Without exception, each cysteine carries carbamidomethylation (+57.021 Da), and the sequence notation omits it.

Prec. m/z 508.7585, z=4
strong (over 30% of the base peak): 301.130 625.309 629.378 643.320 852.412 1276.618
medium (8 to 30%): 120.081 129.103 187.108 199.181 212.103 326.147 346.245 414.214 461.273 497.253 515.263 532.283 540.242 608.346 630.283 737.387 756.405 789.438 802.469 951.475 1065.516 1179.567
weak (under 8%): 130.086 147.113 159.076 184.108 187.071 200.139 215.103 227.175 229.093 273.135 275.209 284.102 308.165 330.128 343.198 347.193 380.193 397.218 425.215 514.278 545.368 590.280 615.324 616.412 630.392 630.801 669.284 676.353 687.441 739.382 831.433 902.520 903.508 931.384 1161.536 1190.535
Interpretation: YHLTQLPNNVDEFDAKK
Reliability: 0.99
Modified residues: none
Calculated mass: 2031.0062 Da
Bonds covered: 15 of 16
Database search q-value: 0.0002
Fragment ions: 1276.618 -> y11+; 643.320 -> b5+; 852.412 -> y7+; 301.130 -> b2+; 625.309 -> b5-H2O+; 414.214 -> b3+; 1065.516 -> y9+; 326.147 -> internal PNN; 187.108 -> internal VD-CO; 756.405 -> b6+; 737.387 -> y6+; 212.103 -> internal PN; 129.103 -> y1-H2O+; 515.263 -> b4+; 951.475 -> y8+; 497.253 -> b4-H2O+; 1179.567 -> y10+; 461.273 -> y4+; 608.346 -> y5+; 346.245 -> y3+; 120.081 -> immonium F; 540.242 -> internal PNNVD; 425.215 -> internal PNNV; 147.113 -> y1+; 215.103 -> internal VD; 275.209 -> y2+; 159.076 -> internal DA-CO; 187.071 -> internal DA; 229.093 -> internal NN; 615.324 -> a5+; 343.198 -> internal LTQ; 739.382 -> b6-NH3+; 669.284 -> internal PNNVDE; 130.086 -> y1-NH3+; 200.139 -> internal AK; 184.108 -> internal PN-CO; 273.135 -> a2+

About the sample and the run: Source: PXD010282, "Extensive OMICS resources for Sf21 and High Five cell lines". Species listed for the study: Spodoptera frugiperda and Trichoplusia ni. Sample details: strain: High Five; material: cells; extract: tryptic peptides, high pH reversed-phase prefractionated; method: MaxQuant Andromeda peak list, HCD FTMS. Enzyme: trypsin. These are deconvoluted peaks, so an ion of higher charge, the precursor included, can appear at its 1+ m/z.